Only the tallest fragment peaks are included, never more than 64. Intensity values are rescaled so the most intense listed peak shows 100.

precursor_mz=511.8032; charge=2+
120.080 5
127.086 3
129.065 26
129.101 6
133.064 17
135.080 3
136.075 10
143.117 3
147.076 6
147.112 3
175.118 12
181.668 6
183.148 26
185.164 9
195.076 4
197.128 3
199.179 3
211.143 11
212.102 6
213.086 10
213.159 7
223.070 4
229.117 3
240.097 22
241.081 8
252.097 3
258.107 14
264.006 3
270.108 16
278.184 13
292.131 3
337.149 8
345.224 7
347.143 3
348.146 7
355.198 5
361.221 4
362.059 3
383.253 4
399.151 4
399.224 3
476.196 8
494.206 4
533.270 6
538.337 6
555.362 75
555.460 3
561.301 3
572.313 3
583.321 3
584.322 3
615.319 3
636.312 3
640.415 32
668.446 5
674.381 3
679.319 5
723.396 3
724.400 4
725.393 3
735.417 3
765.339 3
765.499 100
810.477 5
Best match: EQPLPLGLR - 99%
Mods: none | Chemical formula: C46H79N13O13 | Precursor error: -0.2 ppm | Explained intensity: 52% | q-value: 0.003 | Source protein: Phthioceranic/hydroxyphthioceranic acid synthase (pks2, P9WQE9) | Residues: 849-857 | Order taken from the database: E1-Q2, P5-L6
Peak annotations: 765.50 y7 | 555.36 y5 | 183.15 internal PL-CO | 240.10 b2-H2O | 258.11 b2 | 278.18 y5++ | 175.12 y1 | 211.14 internal PL | 337.15 b3-H2O | 241.08 b2-NH3 | 345.22 y3 | 538.34 y5-NH3 | 668.45 y6 | 383.25 y7++ | 735.42 b7

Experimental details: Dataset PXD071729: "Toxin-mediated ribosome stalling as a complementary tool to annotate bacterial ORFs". The sample was prepared from Mycobacterium tuberculosis H37Rv. Protease for the digest: trypsin. The instrument was Orbitrap Eclipse.